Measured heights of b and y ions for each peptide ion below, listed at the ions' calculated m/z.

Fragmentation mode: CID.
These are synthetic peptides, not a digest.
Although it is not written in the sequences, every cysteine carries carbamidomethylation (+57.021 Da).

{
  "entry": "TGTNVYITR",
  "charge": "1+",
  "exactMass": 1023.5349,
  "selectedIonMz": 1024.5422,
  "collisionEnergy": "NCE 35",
  "peaks": {"923.495": [30, "y8"],"866.473": [27, "y7"],"850.430": [25, "b8"],"765.425": [43, "y6"],"749.383": [76, "b7"],"651.382": [60, "y5"],"636.299": [57, "b6"],"552.314": [54, "y4"],"473.235": [100, "b5"],"389.251": [14, "y3"],"374.167": [23, "b4"]}
}

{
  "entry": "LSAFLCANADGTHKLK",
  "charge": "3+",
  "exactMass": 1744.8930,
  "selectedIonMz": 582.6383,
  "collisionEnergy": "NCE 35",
  "peaks": {"1486.711": [1, "b14"],"1120.509": [1, "b11"],"1063.488": [1, "b10"],"1054.564": [1, "y10"],"983.527": [1, "y9"],"948.461": [1, "b9"],"877.424": [1, "b8"],"869.484": [1, "y8"],"816.912": [38, "y15^2"],"800.401": [3, "b15^2"],"798.447": [1, "y7"],"773.396": [100, "y14^2"],"743.859": [1, "b14^2"],"737.877": [38, "y13^2"],"692.344": [2, "b6"],"683.420": [1, "y6"],"679.812": [1, "b13^2"],"664.343": [30, "y12^2"],"626.398": [1, "y5"],"607.801": [17, "y11^2"],"532.313": [2, "b5"],"527.786": [5, "y10^2"],"525.351": [1, "y4"],"492.267": [3, "y9^2"],"435.246": [1, "y8^2"],"419.229": [2, "b4"],"399.727": [1, "y7^2"],"388.292": [1, "y3"],"342.214": [1, "y6^2"],"313.703": [1, "y5^2"],"272.160": [1, "b3"],"263.179": [1, "y4^2"],"260.197": [1, "y2"],"201.123": [3, "b2"]}
}

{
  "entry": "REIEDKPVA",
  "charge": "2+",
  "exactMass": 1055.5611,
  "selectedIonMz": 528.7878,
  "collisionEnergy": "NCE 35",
  "peaks": {"967.521": [1, "b8"],"900.467": [1, "y8"],"868.452": [1, "b7"],"771.425": [100, "y7"],"771.400": [100, "b6"],"658.341": [1, "y6"],"643.305": [57, "b5"],"528.278": [1, "b4"],"484.264": [85, "b8^2"],"434.730": [26, "b7^2"],"414.271": [14, "y4"],"399.235": [15, "b3"],"386.216": [1, "y7^2"],"386.203": [1, "b6^2"],"322.156": [1, "b5^2"],"286.176": [44, "y3"],"286.151": [44, "b2"],"265.153": [1, "y5^2"],"264.642": [1, "b4^2"],"189.123": [1, "y2"]}
}

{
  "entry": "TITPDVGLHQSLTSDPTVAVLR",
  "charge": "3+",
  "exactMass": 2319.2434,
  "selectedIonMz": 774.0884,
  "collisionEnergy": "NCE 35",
  "peaks": {"1565.781": [1, "b15"],"1450.754": [1, "b14"],"1386.759": [1, "y13"],"1363.722": [1, "b13"],"1262.674": [1, "b12"],"1258.700": [1, "y12"],"1171.668": [2, "y11"],"1149.590": [1, "b11"],"1073.573": [1, "b21^2"],"1062.558": [3, "b10"],"1058.584": [10, "y10"],"1053.563": [88, "y20^2"],"1003.039": [100, "y19^2"],"967.497": [3, "b19^2"],"957.536": [10, "y9"],"954.513": [6, "y18^2"],"934.499": [4, "b9"],"931.978": [3, "b18^2"],"870.504": [3, "y8"],"847.465": [7, "y16^2"],"831.920": [1, "b16^2"],"818.954": [2, "y15^2"],"797.440": [2, "b8"],"783.394": [1, "b15^2"],"762.412": [22, "y14^2"],"755.477": [41, "y7"],"725.880": [2, "b14^2"],"693.883": [3, "y13^2"],"684.356": [4, "b7"],"682.364": [7, "b13^2"],"658.425": [6, "y6"],"631.841": [4, "b12^2"],"629.854": [2, "y12^2"],"627.335": [7, "b6"],"586.338": [1, "y11^2"],"575.299": [4, "b11^2"],"557.377": [3, "y5"],"531.783": [2, "b10^2"],"529.796": [5, "y10^2"],"479.272": [1, "y9^2"],"458.309": [2, "y4"],"435.756": [1, "y8^2"],"413.239": [1, "b4"],"387.271": [2, "y3"],"378.242": [5, "y7^2"],"329.716": [1, "y6^2"],"316.187": [7, "b3"],"288.203": [1, "y2"],"279.192": [1, "y5^2"]}
}

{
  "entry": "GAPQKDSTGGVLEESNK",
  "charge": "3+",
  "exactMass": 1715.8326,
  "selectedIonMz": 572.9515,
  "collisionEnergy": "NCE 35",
  "peaks": {"1111.574": [1, "b12"],"998.490": [15, "b11"],"932.468": [4, "y9"],"899.422": [9, "b10"],"875.447": [4, "y8"],"842.400": [4, "b9"],"830.413": [1, "y16^2"],"818.425": [4, "y7"],"794.894": [49, "y15^2"],"785.871": [16, "b16^2"],"785.379": [16, "b8"],"746.368": [3, "y14^2"],"728.849": [17, "b15^2"],"719.357": [84, "y6"],"685.333": [20, "b14^2"],"684.331": [4, "b7"],"682.339": [6, "y13^2"],"620.812": [28, "b13^2"],"606.273": [61, "y5"],"597.299": [1, "b6"],"560.778": [22, "y11^2"],"556.291": [58, "b12^2"],"517.262": [4, "y10^2"],"499.749": [100, "b11^2"],"482.272": [8, "b5"],"477.230": [22, "y4"],"466.738": [8, "y9^2"],"450.215": [7, "b10^2"],"438.227": [5, "y8^2"],"421.704": [3, "b9^2"],"409.716": [4, "y7^2"],"393.193": [3, "b8^2"],"360.182": [25, "y6^2"],"354.177": [5, "b4"],"348.188": [9, "y3"],"342.669": [1, "b7^2"],"303.640": [1, "y5^2"],"299.153": [1, "b6^2"],"261.156": [5, "y2"],"241.640": [1, "b5^2"],"239.119": [1, "y4^2"],"226.119": [4, "b3"]}
}

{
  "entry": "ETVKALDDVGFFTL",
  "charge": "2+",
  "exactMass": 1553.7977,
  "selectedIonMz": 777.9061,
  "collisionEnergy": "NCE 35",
  "peaks": {"1423.710": [1, "b13"],"1324.715": [3, "y12"],"1322.663": [48, "b12"],"1225.646": [6, "y11"],"1175.594": [76, "b11"],"1097.551": [12, "y10"],"1028.526": [19, "b10"],"1026.514": [6, "y9"],"971.504": [100, "b9"],"913.430": [25, "y8"],"872.436": [16, "b8"],"798.403": [9, "y7"],"757.409": [21, "b7"],"712.359": [59, "b13^2"],"683.376": [16, "y6"],"662.861": [14, "y12^2"],"661.835": [30, "b12^2"],"642.382": [41, "b6"],"613.327": [1, "y11^2"],"588.301": [14, "b11^2"],"584.308": [38, "y5"],"529.298": [4, "b5"],"527.286": [6, "y4"],"514.767": [4, "b10^2"],"486.256": [1, "b9^2"],"458.261": [3, "b4"],"436.722": [1, "b8^2"],"380.218": [22, "y3"],"379.208": [1, "b7^2"],"330.166": [3, "b3"],"233.150": [10, "y2"],"231.098": [1, "b2"]}
}

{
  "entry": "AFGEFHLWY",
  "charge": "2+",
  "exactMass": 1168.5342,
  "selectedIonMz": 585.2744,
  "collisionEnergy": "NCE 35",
  "peaks": {"1098.504": [1, "y8"],"988.468": [100, "b8"],"951.436": [98, "y7"],"894.414": [5, "y6"],"802.388": [21, "b7"],"765.372": [24, "y5"],"689.304": [7, "b6"],"618.303": [6, "y4"],"552.245": [3, "b5"],"549.756": [17, "y8^2"],"494.737": [52, "b8^2"],"481.245": [52, "y3"],"476.222": [9, "y7^2"],"405.177": [8, "b4"],"401.698": [1, "b7^2"],"368.160": [11, "y2"],"276.134": [4, "b3"],"219.113": [23, "b2"],"182.081": [24, "y1"]}
}

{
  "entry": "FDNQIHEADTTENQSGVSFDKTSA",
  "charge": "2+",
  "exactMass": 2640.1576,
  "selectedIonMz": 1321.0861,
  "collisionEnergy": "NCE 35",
  "peaks": {"1973.847": [11, "b18"],"1886.825": [75, "y18"],"1886.815": [75, "b17"],"1787.747": [7, "b16"],"1757.782": [49, "y17"],"1730.725": [15, "b15"],"1686.745": [31, "y16"],"1643.693": [31, "b14"],"1571.718": [65, "y15"],"1515.635": [15, "b13"],"1470.671": [20, "y14"],"1401.592": [25, "b12"],"1369.623": [13, "y13"],"1276.562": [21, "b23^2"],"1272.549": [23, "b11"],"1247.552": [4, "y23^2"],"1240.580": [33, "y12"],"1233.046": [39, "b22^2"],"1190.038": [100, "y22^2"],"1182.522": [15, "b21^2"],"1171.501": [17, "b10"],"1133.017": [4, "y21^2"],"1126.537": [8, "y11"],"1118.475": [4, "b20^2"],"1070.454": [71, "b9"],"1068.988": [7, "y20^2"],"1060.961": [4, "b19^2"],"1012.446": [18, "y19^2"],"998.479": [20, "y10"],"987.427": [1, "b18^2"],"955.427": [29, "b8"],"943.916": [2, "y18^2"],"943.911": [2, "b17^2"],"911.447": [16, "y9"],"894.377": [1, "b16^2"],"884.390": [39, "b7"],"879.395": [1, "y17^2"],"854.425": [3, "y8"],"822.350": [4, "b14^2"],"786.363": [2, "y15^2"],"758.321": [1, "b13^2"],"755.357": [55, "y7"],"755.347": [55, "b6"],"701.299": [1, "b12^2"],"685.315": [1, "y13^2"],"668.325": [5, "y6"],"620.794": [1, "y12^2"],"618.288": [8, "b5"],"521.257": [8, "y5"],"505.204": [6, "b4"],"406.230": [8, "y4"],"377.146": [1, "b3"]}
}

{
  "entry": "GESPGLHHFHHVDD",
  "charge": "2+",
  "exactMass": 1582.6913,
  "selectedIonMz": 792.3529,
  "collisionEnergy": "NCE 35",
  "peaks": {"1335.634": [1, "b12"],"1310.603": [2, "y11"],"1236.566": [3, "b11"],"1213.550": [3, "y10"],"1156.528": [2, "y9"],"1099.507": [31, "b10"],"1043.444": [14, "y8"],"962.448": [14, "b9"],"906.385": [22, "y7"],"815.379": [9, "b8"],"769.326": [14, "y6"],"763.842": [2, "y13^2"],"725.834": [100, "b13^2"],"699.321": [81, "y12^2"],"678.321": [16, "b7"],"668.321": [77, "b12^2"],"655.805": [64, "y11^2"],"622.258": [14, "y5"],"618.786": [37, "b11^2"],"607.279": [6, "y10^2"],"578.768": [2, "y9^2"],"550.257": [2, "b10^2"],"541.262": [4, "b6"],"522.226": [2, "y8^2"],"485.199": [19, "y4"],"453.696": [1, "y7^2"],"428.178": [1, "b5"],"408.193": [1, "b8^2"],"371.156": [1, "b4"],"348.140": [1, "y3"],"274.103": [1, "b3"],"249.072": [1, "y2"]}
}

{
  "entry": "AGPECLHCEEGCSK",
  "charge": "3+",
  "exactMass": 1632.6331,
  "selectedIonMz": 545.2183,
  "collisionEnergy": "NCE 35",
  "peaks": {"1279.486": [1, "y10"],"1119.456": [1, "y9"],"1054.408": [1, "b9"],"1006.372": [1, "y8"],"925.365": [1, "b8"],"869.313": [5, "y7"],"781.805": [22, "y13^2"],"765.335": [2, "b7"],"753.294": [100, "y12^2"],"744.271": [2, "b13^2"],"709.282": [3, "y6"],"704.768": [14, "y11^2"],"700.755": [1, "b12^2"],"640.247": [40, "y10^2"],"628.276": [3, "b6"],"620.740": [1, "b11^2"],"592.229": [2, "b10^2"],"580.240": [5, "y5"],"560.232": [12, "y9^2"],"527.708": [7, "b9^2"],"515.192": [7, "b5"],"463.186": [1, "b8^2"],"451.197": [4, "y4"],"435.160": [6, "y7^2"],"394.175": [1, "y3"],"383.171": [1, "b7^2"],"355.161": [3, "b4"],"355.145": [3, "y6^2"],"234.145": [1, "y2"],"226.119": [1, "b3"],"226.102": [1, "y4^2"]}
}